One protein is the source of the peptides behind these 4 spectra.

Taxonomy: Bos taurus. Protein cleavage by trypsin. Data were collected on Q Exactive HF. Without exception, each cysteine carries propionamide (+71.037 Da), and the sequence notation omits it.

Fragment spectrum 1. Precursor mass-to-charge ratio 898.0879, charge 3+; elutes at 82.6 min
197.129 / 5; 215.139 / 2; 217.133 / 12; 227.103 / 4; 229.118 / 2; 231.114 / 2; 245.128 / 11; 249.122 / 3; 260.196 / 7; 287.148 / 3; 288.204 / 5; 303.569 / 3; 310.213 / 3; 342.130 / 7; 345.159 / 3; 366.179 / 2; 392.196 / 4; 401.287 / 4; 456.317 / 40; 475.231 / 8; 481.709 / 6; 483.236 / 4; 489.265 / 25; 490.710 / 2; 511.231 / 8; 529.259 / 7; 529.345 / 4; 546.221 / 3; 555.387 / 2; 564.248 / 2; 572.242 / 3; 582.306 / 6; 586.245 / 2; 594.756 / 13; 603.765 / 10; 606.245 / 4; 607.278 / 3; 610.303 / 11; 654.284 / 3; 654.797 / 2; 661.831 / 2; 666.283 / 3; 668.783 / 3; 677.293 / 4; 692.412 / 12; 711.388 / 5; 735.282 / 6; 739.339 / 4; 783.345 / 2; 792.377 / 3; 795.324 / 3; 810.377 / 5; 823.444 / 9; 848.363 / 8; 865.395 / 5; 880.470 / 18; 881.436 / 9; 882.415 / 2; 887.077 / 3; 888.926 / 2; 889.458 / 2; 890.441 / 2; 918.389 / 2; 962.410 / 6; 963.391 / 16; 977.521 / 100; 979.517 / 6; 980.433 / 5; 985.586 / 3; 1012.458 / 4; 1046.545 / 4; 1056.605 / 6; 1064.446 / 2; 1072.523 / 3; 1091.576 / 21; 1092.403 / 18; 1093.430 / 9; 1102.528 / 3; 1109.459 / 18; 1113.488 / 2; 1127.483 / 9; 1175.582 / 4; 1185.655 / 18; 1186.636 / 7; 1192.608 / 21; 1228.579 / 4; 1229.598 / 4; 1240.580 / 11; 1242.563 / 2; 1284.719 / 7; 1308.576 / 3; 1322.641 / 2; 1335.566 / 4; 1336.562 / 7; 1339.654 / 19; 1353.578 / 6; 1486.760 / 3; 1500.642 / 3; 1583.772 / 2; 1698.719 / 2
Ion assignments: 217.133 [PF-CO internal], 227.103 [EP internal], 229.118 [LD internal], 231.114 [FT-H2O internal], 245.128 [PF internal], 249.122 [FT internal], 287.148 [a2], 288.204 [y2], 342.130 [DEP internal], 392.196 [PFF internal], 401.287 [y3], 481.709 [b8-H2O^2], 489.265 [y8^2], 490.710 [b8^2], 529.345 [y4], 546.221 [b9-H2O^2], 594.756 [b10-H2O^2], 603.765 [b10^2], 606.245 [b5-NH3], 661.831 [y11-NH3^2], 668.783 [b11-NH3^2], 677.293 [b11^2], 692.412 [y5], 735.282 [b6-NH3], 823.444 [y6], 848.363 [b7-NH3], 865.395 [b7], 880.470 [y7], 962.410 [b8-H2O], 963.391 [b8-NH3], 977.521 [y8], 980.433 [b8], 1091.576 [y9], 1109.459 [b9], 1175.582 [y10-NH3], 1192.608 [y10], 1322.641 [y11-NH3], 1335.566 [b11-H2O], 1336.562 [b11-NH3], 1353.578 [b11], 1486.760 [y12], 1500.642 [b12], 1698.719 [b14-NH3]
Top candidate: QWGHNELDEPFFTNPGMYQIIR
Estimated confidence: almost certain
Looks chimeric with: IMEHVEAAMDLVPVLK, charge 2, m/z 897.97; its peaks: 260.196 [y2], 456.317 [y4], 511.231 [b4], 555.387 [y5], 610.303 [b5], 739.339 [b6], 810.377 [b7], 1012.458 [b9], 1056.605 [y10], 1127.483 [b10], 1185.655 [y11], 1284.719 [y12]

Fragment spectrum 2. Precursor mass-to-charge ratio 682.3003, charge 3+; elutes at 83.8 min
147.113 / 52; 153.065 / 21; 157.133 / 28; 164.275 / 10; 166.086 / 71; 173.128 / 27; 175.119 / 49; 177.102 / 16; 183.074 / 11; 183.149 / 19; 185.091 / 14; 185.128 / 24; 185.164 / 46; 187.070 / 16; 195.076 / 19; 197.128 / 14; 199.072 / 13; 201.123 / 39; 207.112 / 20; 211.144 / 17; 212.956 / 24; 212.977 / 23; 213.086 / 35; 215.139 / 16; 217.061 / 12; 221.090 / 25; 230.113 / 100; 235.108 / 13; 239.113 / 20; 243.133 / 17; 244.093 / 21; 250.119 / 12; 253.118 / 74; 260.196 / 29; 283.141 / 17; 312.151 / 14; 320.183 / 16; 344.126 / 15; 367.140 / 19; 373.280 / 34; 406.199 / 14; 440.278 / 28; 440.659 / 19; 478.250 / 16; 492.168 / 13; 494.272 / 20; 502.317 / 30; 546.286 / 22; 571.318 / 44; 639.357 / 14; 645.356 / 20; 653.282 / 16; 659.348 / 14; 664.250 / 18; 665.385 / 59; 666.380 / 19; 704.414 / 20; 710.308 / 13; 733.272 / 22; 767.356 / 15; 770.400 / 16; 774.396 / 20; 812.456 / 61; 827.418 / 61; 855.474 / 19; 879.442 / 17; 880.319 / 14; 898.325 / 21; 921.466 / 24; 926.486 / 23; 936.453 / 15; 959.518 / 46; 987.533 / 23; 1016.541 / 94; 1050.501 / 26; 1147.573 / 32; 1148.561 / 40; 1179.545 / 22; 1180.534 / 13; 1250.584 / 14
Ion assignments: 147.113 [y1], 221.090 [b2], 244.093 [GGE internal], 250.119 [a3], 260.196 [y2], 373.280 [y3], 406.199 [YEL internal], 502.317 [y4], 664.250 [b7], 665.385 [y5], 733.272 [b8-H2O], 812.456 [y6], 880.319 [b9-H2O], 898.325 [b9], 959.518 [y7], 1016.541 [y8], 1147.573 [y9]
Top candidate: YGGEGAESM[+15.9949]MGFFYELLK
Estimated confidence: highly likely

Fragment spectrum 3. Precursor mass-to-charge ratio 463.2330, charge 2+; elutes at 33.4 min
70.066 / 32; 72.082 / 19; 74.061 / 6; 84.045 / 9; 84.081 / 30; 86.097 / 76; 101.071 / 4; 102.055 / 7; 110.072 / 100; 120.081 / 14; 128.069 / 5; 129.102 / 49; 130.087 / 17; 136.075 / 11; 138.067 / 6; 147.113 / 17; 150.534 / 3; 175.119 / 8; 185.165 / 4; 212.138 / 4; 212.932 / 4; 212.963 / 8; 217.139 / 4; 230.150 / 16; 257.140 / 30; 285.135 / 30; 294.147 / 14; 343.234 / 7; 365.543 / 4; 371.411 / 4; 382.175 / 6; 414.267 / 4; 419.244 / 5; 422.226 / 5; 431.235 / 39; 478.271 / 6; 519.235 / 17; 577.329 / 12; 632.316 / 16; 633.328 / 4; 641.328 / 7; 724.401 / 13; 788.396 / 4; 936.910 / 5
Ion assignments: 84.081 [imm. K-NH3], 86.097 [imm. L/I], 110.072 [imm. H], 120.081 [imm. F], 129.102 [y1-H2O], 130.087 [y1-NH3], 136.075 [imm. Y], 147.113 [y1], 230.150 [y2-CH4SO], 257.140 [a2], 285.135 [b2], 294.147 [y2], 343.234 [y3-CH4SO], 382.175 [FYA internal], 414.267 [y4-CH4SO], 431.235 [p-CH4SO^2], 478.271 [y4], 519.235 [b4], 577.329 [y5-CH4SO], 632.316 [b5], 641.328 [y5], 724.401 [y6-CH4SO], 788.396 [y6]
Top candidate: HFYALM[+15.9949]K
Estimated confidence: almost certain

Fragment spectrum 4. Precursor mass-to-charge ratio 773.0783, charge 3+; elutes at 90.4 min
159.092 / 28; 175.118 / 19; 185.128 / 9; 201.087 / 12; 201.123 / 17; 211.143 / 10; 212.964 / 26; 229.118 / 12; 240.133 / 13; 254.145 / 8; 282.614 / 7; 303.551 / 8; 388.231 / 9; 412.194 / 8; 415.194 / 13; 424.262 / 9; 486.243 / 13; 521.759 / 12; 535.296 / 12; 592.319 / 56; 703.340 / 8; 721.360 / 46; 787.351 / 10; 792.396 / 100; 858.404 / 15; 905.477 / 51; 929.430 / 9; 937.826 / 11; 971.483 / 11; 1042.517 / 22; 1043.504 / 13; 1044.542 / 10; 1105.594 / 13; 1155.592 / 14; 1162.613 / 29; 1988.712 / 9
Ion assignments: 159.092 [imm. W], 175.118 [y1], 185.128 [AL internal], 201.087 [AE internal], 201.123 [a2], 229.118 [b2], 388.231 [y3], 415.194 [b3], 486.243 [b4], 535.296 [y4], 592.319 [y5], 703.340 [y6-H2O], 721.360 [y6], 787.351 [b7], 792.396 [y7], 858.404 [b8], 905.477 [y8], 971.483 [b9], 1042.517 [b10], 1105.594 [y10], 1155.592 [b11], 1162.613 [y11]
Top candidate: LDWATAEALALGSLLAEGFNVR
Estimated confidence: almost certain

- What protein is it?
  2-oxoadipate dehydrogenase complex component E1 (DHTKD1, A0A3Q1M6S6).

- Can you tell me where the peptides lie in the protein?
  YGGEGAESMMGFFYELLK (191-208), QWGHNELDEPFFTNPGMYQIIR (433-454), LDWATAEALALGSLLAEGFNVR (570-591), HFYALMK (813-819).

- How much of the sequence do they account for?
  69 of 921 amino acid residues (7%).